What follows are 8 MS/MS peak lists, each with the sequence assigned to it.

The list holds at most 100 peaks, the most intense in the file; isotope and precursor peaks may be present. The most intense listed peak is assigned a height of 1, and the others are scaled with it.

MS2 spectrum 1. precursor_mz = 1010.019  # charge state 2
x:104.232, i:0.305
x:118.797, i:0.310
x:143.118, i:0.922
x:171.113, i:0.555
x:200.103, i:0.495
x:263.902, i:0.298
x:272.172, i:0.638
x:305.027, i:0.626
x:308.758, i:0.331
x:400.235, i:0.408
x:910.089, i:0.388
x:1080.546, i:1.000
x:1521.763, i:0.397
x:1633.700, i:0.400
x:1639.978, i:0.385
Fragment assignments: y2 +PR 272.172; y3 +Q 400.235; y8 1080.546; y13 1521.763; b2 +GI 171.113; a2 143.118; int. AQ 200.103
Ranked matches:
* GIAQQGGDVIFQYLEQPR (90%)
Monoisotopic mass: 2018.0221 Da | Share of listed intensity explained: 59%

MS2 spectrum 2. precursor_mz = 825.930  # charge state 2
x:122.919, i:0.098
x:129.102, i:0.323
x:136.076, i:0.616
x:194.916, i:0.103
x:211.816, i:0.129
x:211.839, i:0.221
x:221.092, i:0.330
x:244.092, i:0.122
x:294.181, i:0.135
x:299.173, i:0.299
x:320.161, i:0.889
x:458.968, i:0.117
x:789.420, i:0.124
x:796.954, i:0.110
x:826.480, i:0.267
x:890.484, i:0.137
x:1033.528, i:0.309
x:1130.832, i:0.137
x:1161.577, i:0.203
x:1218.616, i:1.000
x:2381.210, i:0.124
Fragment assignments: y2 +FK 294.181; y10 1033.528; y11 +Q 1161.577; y12 +G 1218.616; b2 +YG 221.092; b3 +V 320.161; y1-H2O 129.102; int. IGQ 299.173; immonium Y 136.076
Ranked matches:
* YGVIGQETNGPAGLFK (90%)
Monoisotopic mass: 1649.8413 Da | Share of listed intensity explained: 71%

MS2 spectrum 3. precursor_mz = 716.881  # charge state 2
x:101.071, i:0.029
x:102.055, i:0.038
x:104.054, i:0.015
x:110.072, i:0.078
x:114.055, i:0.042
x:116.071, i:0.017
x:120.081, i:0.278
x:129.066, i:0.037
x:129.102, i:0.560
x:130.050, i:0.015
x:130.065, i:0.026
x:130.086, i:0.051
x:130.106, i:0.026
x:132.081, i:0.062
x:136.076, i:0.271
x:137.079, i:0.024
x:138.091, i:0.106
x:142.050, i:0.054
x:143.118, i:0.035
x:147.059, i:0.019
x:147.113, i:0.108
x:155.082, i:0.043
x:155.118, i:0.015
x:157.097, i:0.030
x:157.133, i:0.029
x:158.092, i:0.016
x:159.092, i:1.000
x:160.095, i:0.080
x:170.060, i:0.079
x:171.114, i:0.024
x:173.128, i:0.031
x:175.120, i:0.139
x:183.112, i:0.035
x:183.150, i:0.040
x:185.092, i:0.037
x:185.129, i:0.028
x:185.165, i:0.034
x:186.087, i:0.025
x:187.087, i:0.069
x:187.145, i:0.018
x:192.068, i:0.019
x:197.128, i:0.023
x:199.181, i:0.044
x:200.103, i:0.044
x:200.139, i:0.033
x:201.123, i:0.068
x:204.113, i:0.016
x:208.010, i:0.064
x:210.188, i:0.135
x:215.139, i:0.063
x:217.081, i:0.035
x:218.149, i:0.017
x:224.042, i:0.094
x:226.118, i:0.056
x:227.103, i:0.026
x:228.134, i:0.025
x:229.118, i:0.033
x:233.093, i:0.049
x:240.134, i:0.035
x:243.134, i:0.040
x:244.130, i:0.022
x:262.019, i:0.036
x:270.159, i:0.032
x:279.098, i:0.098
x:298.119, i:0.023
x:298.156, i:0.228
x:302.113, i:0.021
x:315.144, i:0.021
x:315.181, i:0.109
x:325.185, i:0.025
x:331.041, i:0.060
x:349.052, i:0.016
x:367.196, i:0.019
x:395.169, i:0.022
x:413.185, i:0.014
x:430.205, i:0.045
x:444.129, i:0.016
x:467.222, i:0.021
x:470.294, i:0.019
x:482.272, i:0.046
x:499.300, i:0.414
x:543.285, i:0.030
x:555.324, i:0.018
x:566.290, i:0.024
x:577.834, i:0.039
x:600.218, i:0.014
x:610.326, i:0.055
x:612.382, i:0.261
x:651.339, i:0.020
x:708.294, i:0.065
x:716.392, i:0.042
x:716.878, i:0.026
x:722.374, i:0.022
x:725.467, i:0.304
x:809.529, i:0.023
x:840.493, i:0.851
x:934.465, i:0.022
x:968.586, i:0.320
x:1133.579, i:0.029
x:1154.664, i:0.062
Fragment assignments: y1 +R 175.120; y4 +PQV 499.300; y5 +L 612.382; y6 +I 725.467; y7 +D 840.493; y8 +K 968.586; y9 +W 1154.664; y9++ 577.834; b2 +YD 279.098; b5 +WKD 708.294; b7 +IL 934.465; y1-NH3 158.092; y4-NH3 482.272; p++ 716.878; int. QV-CO 200.139; int. DI-CO 201.123; int. PQ 226.118; int. QV 228.134; int. DI 229.118; int. KD 244.130; int. DW 302.113; int. WK 315.181; int. PQV 325.185; int. DWK 430.205; int. KDIL 470.294; immonium Q 101.071; immonium Y 136.076; immonium W 159.092; immonium Y 13C 137.079; immonium W 13C 160.095
Ranked matches:
* YDWKDILPQVR (99%)
Monoisotopic mass: 1431.7510 Da | Share of listed intensity explained: 56%

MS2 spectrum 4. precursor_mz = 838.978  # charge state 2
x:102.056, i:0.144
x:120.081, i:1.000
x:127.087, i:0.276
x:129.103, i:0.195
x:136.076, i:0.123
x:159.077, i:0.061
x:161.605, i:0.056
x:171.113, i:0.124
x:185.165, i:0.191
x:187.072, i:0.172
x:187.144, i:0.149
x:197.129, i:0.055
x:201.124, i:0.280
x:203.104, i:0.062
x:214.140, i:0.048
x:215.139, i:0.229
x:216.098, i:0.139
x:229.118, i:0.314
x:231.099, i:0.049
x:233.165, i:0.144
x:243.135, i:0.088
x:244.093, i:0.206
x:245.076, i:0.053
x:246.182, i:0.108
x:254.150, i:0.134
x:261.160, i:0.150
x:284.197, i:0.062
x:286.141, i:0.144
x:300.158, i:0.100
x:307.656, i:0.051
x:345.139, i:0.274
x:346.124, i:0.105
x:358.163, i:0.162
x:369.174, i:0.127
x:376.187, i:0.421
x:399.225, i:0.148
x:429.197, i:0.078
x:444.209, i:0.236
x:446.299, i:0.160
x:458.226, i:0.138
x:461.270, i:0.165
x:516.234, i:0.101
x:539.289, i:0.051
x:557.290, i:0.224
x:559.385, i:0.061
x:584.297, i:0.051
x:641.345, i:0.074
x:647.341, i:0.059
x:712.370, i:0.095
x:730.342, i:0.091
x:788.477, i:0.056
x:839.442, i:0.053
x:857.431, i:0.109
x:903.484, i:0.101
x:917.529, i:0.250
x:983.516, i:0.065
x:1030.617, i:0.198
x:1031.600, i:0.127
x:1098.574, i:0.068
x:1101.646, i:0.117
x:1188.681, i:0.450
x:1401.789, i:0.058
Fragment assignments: y2 +VK 246.182; y4 +SL 446.299; y5 +I 559.385; y8 +EQT 917.529; y9 +L 1030.617; y10 +A 1101.646; y11 +S 1188.681; b2 +LD 229.118; b3 +F 376.187; b6 +LSA 647.341; y1-H2O 129.103; a2 201.124; immonium E 102.056; immonium F 120.081
Ranked matches:
* LDFLSALEQTISLVK (99%)
Monoisotopic mass: 1675.9396 Da | Share of listed intensity explained: 40%

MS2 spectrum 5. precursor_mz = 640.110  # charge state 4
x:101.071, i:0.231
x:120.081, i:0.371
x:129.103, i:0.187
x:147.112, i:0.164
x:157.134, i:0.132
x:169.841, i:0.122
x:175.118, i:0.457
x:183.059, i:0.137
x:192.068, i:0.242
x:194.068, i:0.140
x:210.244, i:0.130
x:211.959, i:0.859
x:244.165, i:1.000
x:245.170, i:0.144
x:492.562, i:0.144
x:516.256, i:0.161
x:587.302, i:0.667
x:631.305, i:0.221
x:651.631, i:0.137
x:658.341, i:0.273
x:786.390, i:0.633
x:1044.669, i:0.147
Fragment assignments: y1 +K 147.112; y2 +P 244.165; b4 516.256; b5 +A 587.302; b6 +A 658.341; b7 +Q 786.390; y1-H2O 129.103; immonium Q 101.071; y2 13C 245.170
Ranked matches:
* RVMEAAQVVSVPHEQLIVDVIPK (90%)
Monoisotopic mass: 2556.4098 Da | Share of listed intensity explained: 52%

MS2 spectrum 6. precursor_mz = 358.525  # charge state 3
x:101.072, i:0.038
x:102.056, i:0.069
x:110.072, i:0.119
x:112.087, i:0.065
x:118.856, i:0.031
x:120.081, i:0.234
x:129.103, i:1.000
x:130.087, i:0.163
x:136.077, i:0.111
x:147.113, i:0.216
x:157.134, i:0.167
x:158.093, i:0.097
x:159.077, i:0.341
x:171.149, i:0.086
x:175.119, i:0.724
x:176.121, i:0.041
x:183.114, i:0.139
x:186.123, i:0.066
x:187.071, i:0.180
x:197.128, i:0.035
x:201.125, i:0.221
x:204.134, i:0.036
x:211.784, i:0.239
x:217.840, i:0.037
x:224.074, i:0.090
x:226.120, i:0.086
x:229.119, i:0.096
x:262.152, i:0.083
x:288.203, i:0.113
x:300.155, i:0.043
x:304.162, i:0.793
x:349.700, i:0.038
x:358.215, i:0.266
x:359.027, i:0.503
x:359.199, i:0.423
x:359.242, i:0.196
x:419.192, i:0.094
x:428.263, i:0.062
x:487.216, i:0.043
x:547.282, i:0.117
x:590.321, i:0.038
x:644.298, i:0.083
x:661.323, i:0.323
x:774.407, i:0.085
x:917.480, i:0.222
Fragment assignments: y1 +R 175.119; y2 +E 304.162; y3 +D 419.192; y4 +K 547.282; y5 +N 661.323; y6 +L 774.407; b2 +ID 229.119; b3 +A 300.155; y1-NH3 158.093; y5-NH3 644.298; a2 201.125; int. NKDE 487.216; immonium E 102.056; immonium R-NH3 112.087; y1 13C 176.121
Ranked matches:
* IDALNKDER (99%)
Monoisotopic mass: 1072.5513 Da | Share of listed intensity explained: 35%

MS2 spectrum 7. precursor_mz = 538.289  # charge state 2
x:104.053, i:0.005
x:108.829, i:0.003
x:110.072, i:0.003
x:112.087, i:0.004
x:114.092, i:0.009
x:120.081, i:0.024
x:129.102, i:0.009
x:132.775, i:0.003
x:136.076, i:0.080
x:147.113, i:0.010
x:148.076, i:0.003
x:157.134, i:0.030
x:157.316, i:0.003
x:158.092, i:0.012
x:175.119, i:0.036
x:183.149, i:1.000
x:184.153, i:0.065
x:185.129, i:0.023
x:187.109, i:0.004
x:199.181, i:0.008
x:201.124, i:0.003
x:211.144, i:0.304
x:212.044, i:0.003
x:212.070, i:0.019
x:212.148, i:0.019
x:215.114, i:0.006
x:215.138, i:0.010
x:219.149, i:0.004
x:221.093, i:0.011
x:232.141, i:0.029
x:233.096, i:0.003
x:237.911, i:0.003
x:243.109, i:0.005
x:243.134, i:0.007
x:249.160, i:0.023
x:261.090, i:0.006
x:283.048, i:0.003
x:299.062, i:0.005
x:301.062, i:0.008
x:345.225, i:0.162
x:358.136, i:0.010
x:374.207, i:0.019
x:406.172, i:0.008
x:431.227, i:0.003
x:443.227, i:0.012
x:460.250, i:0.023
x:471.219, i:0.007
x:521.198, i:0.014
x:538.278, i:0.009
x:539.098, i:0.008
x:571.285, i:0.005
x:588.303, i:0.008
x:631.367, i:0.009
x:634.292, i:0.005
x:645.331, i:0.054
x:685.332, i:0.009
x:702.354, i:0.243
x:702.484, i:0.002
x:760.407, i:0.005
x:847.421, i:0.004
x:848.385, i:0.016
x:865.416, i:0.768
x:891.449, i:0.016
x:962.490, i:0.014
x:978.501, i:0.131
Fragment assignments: y1 +K 147.113; y5 631.367; y6 +E 760.407; y7 +M 891.449; y8 +A 962.490; b2 +IA 185.129; y1-H2O 129.102; a2 157.134; immonium M 104.053
Ranked matches:
* IAMEIEELK (90%)
Monoisotopic mass: 1074.5631 Da | Share of listed intensity explained: 4%

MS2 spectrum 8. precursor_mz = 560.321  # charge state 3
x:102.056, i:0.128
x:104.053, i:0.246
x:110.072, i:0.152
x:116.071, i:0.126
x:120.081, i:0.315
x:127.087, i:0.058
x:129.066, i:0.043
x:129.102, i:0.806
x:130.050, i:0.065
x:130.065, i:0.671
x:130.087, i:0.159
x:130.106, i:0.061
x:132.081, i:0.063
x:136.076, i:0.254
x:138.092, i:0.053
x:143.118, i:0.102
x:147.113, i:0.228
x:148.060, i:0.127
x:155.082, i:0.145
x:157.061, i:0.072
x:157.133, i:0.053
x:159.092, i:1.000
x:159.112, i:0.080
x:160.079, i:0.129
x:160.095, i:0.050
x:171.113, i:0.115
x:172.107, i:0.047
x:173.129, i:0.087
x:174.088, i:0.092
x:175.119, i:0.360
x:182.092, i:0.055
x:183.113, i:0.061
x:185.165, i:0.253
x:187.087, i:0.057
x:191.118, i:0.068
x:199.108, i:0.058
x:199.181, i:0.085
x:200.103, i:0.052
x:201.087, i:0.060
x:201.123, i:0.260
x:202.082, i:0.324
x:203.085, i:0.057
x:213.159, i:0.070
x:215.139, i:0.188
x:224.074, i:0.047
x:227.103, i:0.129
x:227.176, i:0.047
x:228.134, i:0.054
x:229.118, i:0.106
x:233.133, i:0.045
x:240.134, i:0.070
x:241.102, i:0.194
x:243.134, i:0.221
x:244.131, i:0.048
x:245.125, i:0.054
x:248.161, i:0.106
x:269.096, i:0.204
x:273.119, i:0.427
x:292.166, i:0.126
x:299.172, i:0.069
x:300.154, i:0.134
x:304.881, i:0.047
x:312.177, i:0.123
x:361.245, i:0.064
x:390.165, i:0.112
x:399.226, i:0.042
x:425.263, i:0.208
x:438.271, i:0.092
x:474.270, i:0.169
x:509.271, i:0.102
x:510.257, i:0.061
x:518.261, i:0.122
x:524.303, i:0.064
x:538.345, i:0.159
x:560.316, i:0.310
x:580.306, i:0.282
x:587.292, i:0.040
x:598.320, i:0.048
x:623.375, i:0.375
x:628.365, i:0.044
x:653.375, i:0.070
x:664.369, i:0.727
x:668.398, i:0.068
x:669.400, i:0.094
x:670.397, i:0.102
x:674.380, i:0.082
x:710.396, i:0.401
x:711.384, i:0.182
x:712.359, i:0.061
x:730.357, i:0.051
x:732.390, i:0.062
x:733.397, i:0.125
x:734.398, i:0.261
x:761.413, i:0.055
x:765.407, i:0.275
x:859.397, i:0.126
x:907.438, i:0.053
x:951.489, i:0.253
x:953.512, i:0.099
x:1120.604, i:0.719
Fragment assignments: y1 +R 175.119; y2 +H 312.177; y3 +I 425.263; y4 +I 538.345; y5 +D 653.375; y6 +G 710.396; y9 +GSV 953.512; y11++ +EL 598.320; b2 +IE 243.134; a2 215.139; immonium E 102.056; immonium H 110.072
Ranked matches:
* IEKLELGSVGDIIHR (90%)
Monoisotopic mass: 1677.9414 Da | Share of listed intensity explained: 14%

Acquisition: The sample derives from Bacillus subtilis subsp. subtilis str. 168. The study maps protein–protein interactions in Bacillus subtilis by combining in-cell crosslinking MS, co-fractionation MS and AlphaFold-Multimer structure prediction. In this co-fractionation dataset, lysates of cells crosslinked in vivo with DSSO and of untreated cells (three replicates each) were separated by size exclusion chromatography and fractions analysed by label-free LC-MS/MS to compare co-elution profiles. Protease used: trypsin. Spectra were acquired on Q Exactive.